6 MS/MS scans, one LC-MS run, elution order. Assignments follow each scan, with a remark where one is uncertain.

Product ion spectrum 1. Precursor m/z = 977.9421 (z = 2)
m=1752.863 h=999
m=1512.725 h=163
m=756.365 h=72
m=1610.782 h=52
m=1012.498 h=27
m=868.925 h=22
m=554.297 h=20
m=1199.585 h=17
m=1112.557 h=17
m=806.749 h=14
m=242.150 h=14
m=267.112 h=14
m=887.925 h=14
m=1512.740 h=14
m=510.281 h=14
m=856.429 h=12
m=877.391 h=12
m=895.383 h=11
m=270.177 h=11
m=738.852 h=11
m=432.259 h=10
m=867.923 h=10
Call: YSAC[Carbamidomethyl]RDNRGEWQLTQA
Confidence: possible
Measured neutral mass: 1953.870 Da
Ion assignments: no assignments

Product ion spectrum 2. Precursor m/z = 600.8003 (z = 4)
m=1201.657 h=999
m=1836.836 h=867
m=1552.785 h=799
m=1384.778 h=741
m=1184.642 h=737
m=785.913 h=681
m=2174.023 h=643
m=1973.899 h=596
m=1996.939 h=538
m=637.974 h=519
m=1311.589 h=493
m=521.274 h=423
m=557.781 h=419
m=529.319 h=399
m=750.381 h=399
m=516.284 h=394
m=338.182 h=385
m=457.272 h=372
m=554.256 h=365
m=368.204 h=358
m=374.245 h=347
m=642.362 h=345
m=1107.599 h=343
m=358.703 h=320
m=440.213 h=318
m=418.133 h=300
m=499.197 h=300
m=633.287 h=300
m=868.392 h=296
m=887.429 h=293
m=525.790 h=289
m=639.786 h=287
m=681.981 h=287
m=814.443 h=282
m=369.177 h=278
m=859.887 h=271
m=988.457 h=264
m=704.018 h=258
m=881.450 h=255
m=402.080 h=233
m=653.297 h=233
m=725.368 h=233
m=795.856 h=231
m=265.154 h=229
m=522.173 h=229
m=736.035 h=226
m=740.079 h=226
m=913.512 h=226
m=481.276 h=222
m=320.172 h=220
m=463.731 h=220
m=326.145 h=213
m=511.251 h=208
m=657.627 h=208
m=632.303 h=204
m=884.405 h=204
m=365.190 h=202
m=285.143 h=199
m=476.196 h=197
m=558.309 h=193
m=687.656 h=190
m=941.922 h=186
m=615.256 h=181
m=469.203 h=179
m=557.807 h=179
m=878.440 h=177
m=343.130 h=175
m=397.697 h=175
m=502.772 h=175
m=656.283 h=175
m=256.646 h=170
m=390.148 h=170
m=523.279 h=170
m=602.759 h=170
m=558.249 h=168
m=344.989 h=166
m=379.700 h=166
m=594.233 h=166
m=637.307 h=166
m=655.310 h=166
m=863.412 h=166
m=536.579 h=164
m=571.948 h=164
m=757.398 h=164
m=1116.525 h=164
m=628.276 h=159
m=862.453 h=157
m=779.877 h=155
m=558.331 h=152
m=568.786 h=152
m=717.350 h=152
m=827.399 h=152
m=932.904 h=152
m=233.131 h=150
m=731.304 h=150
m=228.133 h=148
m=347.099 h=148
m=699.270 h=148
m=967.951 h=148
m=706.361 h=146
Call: ILLSHTDGNFMGHVQQTM[Oxidation]GAVK
Confidence: probable
Mass error: -0.2 ppm | Bond coverage: 10 of 21 | Species: Caulobacter vibrioides | Measured neutral mass: 2399.172 Da
Ion assignments: 374.245 [y4+] | 521.274 [y5+] | 525.790 [y10-CH4SO++] | 557.781 [y10++] | 687.656 [y19+++] | 750.381 [y7+] | 814.443 [y8-CH4SO+] | 859.887 [y16-NH3++] | 868.392 [y16++] | 878.440 [y8+] | 913.512 [y9-CH4SO+] | 1836.836 [y17+] | 1973.899 [y18+] | 1996.939 [y19-CH4SO+] | 2174.023 [y20+]

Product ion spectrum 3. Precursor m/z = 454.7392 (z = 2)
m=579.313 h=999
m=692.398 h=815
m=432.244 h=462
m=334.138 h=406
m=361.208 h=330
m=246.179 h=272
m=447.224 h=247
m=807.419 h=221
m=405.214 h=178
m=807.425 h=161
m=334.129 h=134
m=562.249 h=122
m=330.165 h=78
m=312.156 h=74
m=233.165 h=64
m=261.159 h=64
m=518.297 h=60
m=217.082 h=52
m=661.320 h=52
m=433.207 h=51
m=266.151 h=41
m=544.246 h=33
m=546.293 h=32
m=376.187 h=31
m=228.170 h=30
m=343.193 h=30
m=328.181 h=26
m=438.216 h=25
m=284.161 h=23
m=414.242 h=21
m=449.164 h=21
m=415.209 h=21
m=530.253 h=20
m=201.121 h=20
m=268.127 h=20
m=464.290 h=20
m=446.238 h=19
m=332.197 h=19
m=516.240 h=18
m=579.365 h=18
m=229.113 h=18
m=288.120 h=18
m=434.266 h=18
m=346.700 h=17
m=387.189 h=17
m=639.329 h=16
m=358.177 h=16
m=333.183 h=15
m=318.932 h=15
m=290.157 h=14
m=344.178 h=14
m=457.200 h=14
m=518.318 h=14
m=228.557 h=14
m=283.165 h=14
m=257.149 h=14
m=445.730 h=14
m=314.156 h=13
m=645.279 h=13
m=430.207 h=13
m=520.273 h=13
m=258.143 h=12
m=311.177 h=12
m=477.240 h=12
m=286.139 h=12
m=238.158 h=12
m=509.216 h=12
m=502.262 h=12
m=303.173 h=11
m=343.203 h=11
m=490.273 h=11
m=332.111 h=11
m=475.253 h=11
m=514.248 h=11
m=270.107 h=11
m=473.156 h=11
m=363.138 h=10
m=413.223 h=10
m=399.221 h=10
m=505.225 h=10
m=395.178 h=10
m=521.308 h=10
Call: TDLFADVK
Confidence: confident
Mass error: -1.4 ppm | Bond coverage: 6 of 7 | Species: Caulobacter vibrioides | Measured neutral mass: 907.464 Da
Ion assignments: 217.082 [b2+] | 228.170 [y2-H2O+] | 233.165 [internal LF-CO] | 246.179 [y2+] | 261.159 [internal LF] | 286.139 [internal ADV] | 290.157 [y5++] | 312.156 [b3-H2O+] | 330.165 [b3+] | 332.197 [internal LFA] | 334.138 [internal FAD] | 343.193 [y3-H2O+] | 344.178 [y3-NH3+] | 346.700 [y6++] | 361.208 [y3+] | 376.187 [internal DLF] | 432.244 [y4+] | 433.207 [internal FADV] | 445.730 [precursor-H2O++] | 447.224 [internal DLFA] | 477.240 [b4+] | 530.253 [b5-H2O+] | 579.313 [y5+] | 645.279 [b6-H2O+] | 692.398 [y6+] | 807.425 [y7+]

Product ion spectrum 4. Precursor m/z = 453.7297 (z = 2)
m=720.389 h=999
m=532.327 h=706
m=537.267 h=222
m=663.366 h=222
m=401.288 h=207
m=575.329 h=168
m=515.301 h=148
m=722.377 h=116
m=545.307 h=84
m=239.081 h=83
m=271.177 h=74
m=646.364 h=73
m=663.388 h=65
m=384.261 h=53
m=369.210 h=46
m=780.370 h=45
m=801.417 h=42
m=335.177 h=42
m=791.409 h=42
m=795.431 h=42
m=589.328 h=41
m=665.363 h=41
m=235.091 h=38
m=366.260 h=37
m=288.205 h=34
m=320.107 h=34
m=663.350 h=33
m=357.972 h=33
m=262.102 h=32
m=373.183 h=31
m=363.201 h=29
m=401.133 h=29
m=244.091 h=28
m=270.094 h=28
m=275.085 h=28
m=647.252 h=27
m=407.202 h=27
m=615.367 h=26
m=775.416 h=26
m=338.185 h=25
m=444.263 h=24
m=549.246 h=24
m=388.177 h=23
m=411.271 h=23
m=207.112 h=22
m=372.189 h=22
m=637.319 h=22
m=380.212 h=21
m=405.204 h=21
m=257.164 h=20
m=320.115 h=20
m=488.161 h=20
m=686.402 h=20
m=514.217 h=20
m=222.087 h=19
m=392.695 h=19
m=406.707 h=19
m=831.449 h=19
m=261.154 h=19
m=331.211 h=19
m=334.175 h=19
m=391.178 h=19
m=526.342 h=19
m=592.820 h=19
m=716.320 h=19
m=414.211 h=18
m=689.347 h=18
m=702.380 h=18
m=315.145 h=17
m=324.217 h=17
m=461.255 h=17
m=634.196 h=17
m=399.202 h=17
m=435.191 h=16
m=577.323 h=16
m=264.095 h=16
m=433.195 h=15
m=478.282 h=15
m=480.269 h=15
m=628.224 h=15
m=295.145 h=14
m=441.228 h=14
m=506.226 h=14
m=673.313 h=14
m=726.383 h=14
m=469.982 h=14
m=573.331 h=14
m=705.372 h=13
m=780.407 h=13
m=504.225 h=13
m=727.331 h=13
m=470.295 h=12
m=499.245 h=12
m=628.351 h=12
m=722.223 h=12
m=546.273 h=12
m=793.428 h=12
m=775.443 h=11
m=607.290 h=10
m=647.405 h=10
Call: DAGMMLLR
Confidence: confident
Mass error: -1.6 ppm | Bond coverage: 5 of 7 | Species: Caulobacter vibrioides | Measured neutral mass: 905.445 Da
Ion assignments: 244.091 [b3+] | 271.177 [y2-NH3+] | 288.205 [y2+] | 384.261 [y3-NH3+] | 401.288 [y3+] | 433.195 [internal GMML] | 488.161 [b5-H2O+] | 515.301 [y4-NH3+] | 532.327 [y4+] | 663.366 [y5+] | 720.389 [y6+]

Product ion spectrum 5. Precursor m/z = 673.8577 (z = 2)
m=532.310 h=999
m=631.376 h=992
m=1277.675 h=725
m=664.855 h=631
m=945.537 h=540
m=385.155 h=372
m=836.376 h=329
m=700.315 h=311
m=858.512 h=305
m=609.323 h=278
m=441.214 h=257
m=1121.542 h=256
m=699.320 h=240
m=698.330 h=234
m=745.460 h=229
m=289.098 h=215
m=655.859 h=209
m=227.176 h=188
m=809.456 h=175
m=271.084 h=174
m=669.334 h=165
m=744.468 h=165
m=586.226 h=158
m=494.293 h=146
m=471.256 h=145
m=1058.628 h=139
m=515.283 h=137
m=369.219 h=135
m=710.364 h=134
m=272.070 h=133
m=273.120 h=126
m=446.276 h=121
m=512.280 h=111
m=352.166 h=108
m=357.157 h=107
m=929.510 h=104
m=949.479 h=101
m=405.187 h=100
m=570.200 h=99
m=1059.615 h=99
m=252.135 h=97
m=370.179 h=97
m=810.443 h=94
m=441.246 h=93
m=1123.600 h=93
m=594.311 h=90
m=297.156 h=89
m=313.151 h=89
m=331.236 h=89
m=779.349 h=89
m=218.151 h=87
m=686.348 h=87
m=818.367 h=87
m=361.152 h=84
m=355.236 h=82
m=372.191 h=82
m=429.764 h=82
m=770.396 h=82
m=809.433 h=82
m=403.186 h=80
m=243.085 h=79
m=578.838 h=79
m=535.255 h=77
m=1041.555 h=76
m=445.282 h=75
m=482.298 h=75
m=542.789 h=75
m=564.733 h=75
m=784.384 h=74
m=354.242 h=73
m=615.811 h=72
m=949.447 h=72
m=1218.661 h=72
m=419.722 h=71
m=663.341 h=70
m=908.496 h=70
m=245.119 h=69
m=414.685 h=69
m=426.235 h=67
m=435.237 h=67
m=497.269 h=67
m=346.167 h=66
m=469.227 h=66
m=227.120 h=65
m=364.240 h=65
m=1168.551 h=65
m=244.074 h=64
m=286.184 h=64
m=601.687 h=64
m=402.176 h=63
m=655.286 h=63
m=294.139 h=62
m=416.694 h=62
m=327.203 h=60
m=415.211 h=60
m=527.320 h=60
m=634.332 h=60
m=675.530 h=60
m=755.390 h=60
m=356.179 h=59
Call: QC[Carbamidomethyl]LSNLVSNALK
Confidence: confident
Mass error: -1.1 ppm | Bond coverage: 9 of 11 | Species: Caulobacter vibrioides | Measured neutral mass: 1345.701 Da
Ion assignments: 271.084 [b2-H2O+] | 272.070 [b2-NH3+] | 273.120 [internal SNA] | 289.098 [b2+] | 327.203 [internal NLV] | 331.236 [y3+] | 372.191 [internal VSNA] | 385.155 [b3-NH3+] | 402.176 [b3+] | 429.764 [y8++] | 445.282 [y4+] | 515.283 [y5-NH3+] | 532.310 [y5+] | 586.226 [b5-NH3+] | 631.376 [y6+] | 664.855 [precursor-H2O++] | 698.330 [b6-H2O+] | 699.320 [b6-NH3+] | 744.468 [y7+] | 858.512 [y8+] | 945.537 [y9+] | 1058.628 [y10+] | 1218.661 [y11+]

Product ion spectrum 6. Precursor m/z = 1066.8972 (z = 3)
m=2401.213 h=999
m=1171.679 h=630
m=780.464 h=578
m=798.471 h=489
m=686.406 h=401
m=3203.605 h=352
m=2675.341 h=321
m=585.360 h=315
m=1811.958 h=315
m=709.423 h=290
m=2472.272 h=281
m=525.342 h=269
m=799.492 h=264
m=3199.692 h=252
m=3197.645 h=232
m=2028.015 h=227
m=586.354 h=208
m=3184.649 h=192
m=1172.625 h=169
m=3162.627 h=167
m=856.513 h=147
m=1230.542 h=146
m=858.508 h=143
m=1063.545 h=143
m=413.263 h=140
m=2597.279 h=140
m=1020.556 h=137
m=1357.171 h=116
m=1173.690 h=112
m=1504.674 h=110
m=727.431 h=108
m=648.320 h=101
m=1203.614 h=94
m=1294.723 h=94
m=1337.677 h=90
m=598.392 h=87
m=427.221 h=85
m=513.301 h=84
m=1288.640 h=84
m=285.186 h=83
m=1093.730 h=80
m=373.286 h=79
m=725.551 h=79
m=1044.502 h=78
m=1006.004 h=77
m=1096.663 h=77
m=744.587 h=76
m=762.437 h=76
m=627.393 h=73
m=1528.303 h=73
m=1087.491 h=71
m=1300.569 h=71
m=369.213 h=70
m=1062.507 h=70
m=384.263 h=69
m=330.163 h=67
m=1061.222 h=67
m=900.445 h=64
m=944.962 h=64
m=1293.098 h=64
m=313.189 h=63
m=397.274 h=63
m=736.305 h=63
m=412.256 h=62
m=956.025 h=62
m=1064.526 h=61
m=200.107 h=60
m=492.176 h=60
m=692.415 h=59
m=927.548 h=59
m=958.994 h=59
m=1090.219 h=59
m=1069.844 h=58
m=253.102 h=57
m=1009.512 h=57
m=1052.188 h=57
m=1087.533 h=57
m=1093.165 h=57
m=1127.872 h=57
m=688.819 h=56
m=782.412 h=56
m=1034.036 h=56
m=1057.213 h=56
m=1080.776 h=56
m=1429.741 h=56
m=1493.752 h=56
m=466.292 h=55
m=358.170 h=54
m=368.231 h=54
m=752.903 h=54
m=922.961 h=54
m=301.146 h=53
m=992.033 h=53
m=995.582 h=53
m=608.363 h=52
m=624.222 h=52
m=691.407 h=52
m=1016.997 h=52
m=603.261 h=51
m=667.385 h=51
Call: AGALVITTAPVTAQGTDQM[Oxidation]GQPFAGLTPDIIK
Confidence: probable
Mass error: +1.7 ppm | Bond coverage: 14 of 31 | Species: Caulobacter vibrioides | Measured neutral mass: 3197.670 Da
Ion assignments: 313.189 [b4+] | 358.170 [internal TAQG] | 369.213 [internal TAPV] | 373.286 [y3+] | 384.263 [a5+] | 412.256 [b5+] | 427.221 [internal LTPD] | 492.176 [internal TDQM[Oxidation]] | 525.342 [b6+] | 585.360 [y5+] | 686.406 [y6+] | 709.423 [b8-H2O+] | 727.431 [b8+] | 780.464 [b9-H2O+] | 798.471 [b9+] | 799.492 [y7+] | 856.513 [y8+] | 927.548 [y9+] | 1016.997 [y19++] | 1061.222 [precursor-NH3+++] | 1171.679 [y11+] | 1294.723 [b14+] | 1337.677 [y26++] | 2028.015 [b21+] | 2401.213 [y23+] | 2472.272 [y24+] | 2597.279 [b27-NH3+]

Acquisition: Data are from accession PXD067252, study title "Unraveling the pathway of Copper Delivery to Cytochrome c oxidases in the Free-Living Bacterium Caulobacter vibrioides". Sample organism: Caulobacter vibrioides NA1000. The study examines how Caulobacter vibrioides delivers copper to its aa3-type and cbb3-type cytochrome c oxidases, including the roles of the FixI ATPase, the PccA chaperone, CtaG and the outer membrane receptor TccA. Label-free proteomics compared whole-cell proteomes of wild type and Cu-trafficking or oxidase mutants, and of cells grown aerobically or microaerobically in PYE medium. Washed cell pellets lysed by pressure disruption with 0.01% SDS; FASP with DTT/iodoacetamide and overnight trypsin digestion; nanoElute C18 25 cm nano-LC coupled to timsTOF Pro, DDA-PASEF, Mascot search. Cleavage enzyme: trypsin. Measurements were performed with timsTOF Pro as the instrument.